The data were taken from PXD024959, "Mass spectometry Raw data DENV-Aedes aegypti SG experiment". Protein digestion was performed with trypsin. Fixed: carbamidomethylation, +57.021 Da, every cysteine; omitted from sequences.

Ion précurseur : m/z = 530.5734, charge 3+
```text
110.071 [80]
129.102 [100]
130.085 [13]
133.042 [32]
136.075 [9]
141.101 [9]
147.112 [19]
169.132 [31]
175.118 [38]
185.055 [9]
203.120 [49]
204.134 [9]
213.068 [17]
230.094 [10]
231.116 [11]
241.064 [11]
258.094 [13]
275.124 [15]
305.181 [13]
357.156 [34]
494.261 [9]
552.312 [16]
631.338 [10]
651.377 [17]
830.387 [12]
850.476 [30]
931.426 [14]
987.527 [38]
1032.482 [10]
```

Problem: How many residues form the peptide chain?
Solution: Residues: 14.

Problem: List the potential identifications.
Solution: CPVSNTTCDHITGK (prob. 99%)

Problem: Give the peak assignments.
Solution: 110.071 imm H; 129.102 y1-H2O; 130.085 y1-NH3; 133.042 a1; 147.112 y1; 204.134 y2; 230.094 a2; 258.094 b2; 305.181 y3; 357.156 b3; 830.387 y7; 931.426 y8; 1032.482 y9

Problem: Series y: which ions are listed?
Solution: y1, y2, y3, y7, y8 and y9.

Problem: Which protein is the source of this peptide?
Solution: Uncharacterized protein (5570275, A0A6I8TW85, Aedes aegypti), residues 642 to 655 (other genes whose proteins hold it: 2).

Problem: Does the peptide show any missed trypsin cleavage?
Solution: Count: 0.

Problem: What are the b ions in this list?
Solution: b2 and b3.